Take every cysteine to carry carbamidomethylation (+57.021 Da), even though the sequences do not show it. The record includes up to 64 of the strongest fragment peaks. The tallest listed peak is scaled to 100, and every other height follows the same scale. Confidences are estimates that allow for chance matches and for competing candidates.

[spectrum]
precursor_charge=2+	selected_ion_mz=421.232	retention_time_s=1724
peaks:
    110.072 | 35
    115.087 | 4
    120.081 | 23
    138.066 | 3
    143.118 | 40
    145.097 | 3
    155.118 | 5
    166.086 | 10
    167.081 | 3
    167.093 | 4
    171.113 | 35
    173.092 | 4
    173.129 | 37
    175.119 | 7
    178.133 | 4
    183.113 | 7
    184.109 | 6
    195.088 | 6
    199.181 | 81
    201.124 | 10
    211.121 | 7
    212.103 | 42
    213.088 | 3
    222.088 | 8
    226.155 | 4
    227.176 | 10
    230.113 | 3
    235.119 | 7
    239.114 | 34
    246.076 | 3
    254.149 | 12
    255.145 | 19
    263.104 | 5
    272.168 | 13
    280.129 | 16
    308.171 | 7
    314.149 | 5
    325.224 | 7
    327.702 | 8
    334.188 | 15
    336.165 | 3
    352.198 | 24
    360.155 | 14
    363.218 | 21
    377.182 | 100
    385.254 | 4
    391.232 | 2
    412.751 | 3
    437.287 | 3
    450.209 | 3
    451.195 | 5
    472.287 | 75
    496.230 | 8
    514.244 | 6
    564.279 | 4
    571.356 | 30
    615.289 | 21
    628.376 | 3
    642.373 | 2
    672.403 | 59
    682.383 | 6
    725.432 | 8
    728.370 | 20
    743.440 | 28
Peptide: IITHPNF
ID confidence: near certain, 99%
Elemental formula: C40H60N10O10; Explained intensity: 39%; Bonds covered: 6 of 6; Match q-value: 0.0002; From protein: Trypsin (P00761); Location: 78-84; Taxon: Sus scrofa; Precursor neutral mass: 840.449 Da; Termini: one end was not made by the enzyme; Stretches of unproven order: none
Fragment matches: 110.072 (imm(H)), 120.081 (imm(F)), 166.086 (y1), 199.181 (a2), 227.176 (b2), 263.104 (y2-NH3), 280.129 (y2), 334.188 (internal-ITH-H2O), 336.165 (internal-THP), 352.198 (internal-ITH), 360.155 (y3-NH3), 377.182 (y3), 450.209 (internal-THPN), 496.230 (y4-H2O), 514.244 (y4), 615.289 (y5), 728.370 (y6)

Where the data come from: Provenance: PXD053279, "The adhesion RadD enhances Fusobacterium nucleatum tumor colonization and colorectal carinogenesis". Species of origin: Homo sapiens. Conditions of this sample: strain: HCT116 (prey membrane proteins); material: streptavidin pull-down eluate; genotype: radD deletion F. nucleatum bait; treatment: bait: biotinylated F. nucleatum membrane proteins. The proteins had been digested by trypsin. Fragmentation by HCD; spectra measured on Q Exactive HF.